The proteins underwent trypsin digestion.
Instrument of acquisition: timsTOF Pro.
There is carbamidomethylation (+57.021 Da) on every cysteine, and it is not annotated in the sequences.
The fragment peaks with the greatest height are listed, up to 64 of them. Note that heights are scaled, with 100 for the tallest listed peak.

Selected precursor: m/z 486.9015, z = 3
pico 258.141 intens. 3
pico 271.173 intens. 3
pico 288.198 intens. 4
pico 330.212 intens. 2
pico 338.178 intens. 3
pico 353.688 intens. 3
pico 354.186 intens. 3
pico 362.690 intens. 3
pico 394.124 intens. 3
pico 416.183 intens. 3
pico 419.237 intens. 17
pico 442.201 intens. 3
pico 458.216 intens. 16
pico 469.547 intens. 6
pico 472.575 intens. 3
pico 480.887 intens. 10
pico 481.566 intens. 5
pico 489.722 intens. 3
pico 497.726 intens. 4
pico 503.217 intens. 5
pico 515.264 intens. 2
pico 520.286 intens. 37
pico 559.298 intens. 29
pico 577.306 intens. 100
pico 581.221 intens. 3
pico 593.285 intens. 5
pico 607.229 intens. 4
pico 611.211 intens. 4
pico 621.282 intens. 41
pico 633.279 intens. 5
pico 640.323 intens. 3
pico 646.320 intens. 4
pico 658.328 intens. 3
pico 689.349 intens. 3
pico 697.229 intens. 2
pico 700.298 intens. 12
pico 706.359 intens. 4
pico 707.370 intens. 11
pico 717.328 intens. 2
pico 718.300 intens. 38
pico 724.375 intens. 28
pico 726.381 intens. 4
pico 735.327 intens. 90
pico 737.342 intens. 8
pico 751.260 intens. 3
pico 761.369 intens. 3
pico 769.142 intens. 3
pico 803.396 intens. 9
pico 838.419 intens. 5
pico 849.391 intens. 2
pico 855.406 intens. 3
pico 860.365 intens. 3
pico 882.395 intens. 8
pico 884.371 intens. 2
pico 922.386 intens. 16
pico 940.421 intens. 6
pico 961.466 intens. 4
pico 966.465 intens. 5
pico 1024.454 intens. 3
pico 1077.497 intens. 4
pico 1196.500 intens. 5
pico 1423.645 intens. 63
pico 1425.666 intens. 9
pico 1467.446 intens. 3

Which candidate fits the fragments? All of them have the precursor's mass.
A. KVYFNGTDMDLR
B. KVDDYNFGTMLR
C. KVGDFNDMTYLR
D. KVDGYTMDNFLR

B fits best.

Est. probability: 0.99
Identified fragments:
mz,ion
288.198,y2
419.237,y3
520.286,y4
577.306,y5
724.375,y6
362.690,y6++
838.419,y7
458.216,b4
621.282,b5
735.327,b6
882.395,b7
271.173,y2-NH3
559.298,y5-H2O
706.359,y6-H2O
353.688,y6-H2O++
354.186,y6-NH3++
717.328,b6-H2O
718.300,b6-NH3
922.386,b8-NH3
593.285,a5